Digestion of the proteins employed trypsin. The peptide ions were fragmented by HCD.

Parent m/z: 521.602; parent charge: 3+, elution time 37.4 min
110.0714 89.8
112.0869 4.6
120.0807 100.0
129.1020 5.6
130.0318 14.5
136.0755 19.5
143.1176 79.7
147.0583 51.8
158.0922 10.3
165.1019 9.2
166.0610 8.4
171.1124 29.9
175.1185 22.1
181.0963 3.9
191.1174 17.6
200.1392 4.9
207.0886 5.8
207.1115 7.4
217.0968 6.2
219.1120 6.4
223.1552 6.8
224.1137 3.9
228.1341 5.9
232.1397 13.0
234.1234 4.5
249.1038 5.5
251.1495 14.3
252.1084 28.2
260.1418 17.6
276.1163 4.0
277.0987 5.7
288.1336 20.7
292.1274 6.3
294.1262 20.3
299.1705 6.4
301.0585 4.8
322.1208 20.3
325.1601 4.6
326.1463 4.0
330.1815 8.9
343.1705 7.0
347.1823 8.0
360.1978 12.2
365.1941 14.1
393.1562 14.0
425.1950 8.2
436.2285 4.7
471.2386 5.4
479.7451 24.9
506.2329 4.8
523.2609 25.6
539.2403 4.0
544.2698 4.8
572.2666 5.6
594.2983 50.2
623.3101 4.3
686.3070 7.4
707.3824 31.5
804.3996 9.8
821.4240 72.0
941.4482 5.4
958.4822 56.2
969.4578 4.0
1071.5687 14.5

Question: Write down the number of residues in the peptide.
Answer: Number of residues: 13.

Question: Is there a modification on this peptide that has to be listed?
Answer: Yes, as follows: propionamide on C4.

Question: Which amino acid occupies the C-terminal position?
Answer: That is arginine (R).

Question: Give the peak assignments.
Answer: 175.1185 (y1); 232.1397 (y2); 360.1978 (y3); 523.2609 (y4); 594.2983 (y5); 707.3824 (y6); 821.4240 (y7); 958.4822 (y8); 479.7451 (y8^2); 1071.5687 (y9); 623.3101 (y10^2); 171.1124 (b2); 158.0922 (y1-NH3); 343.1705 (y3-NH3); 506.2329 (y4-NH3); 804.3996 (y7-NH3); 941.4482 (y8-NH3); 143.1176 (a2); 191.1174 (int(AF-CO)); 200.1392 (int(NI-CO)); 219.1120 (int(AF)); 223.1552 (int(IH-CO)); 224.1137 (int(HN-CO)); 228.1341 (int(NI)); 251.1495 (int(IH)); 252.1084 (int(HN)); 292.1274 (int(YQ)); 294.1262 (int(FC(+71.04)-CO)); 299.1705 (int(NIA)); 322.1208 (int(FC(+71.04))); 365.1941 (int(IHN)); 393.1562 (int(AFC(+71.04))); 425.1950 (int(C(+71.04)IH)); 436.2285 (int(HNIA)); 539.2403 (int(C(+71.04)IHN)); 572.2666 (int(FC(+71.04)IH)); 110.0714 (imm(H)); 112.0869 (imm(R-NH3)); 120.0807 (imm(F)); 136.0755 (imm(Y))

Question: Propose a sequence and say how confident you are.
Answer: VAFC(+71.04)IHNIAYQGR
Estimated confidence: probable

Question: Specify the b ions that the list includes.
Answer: b2.

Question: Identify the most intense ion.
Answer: That's imm(F) at m/z 120.0807, in other words the immonium ion of phenylalanine.

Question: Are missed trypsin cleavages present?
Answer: None were missed.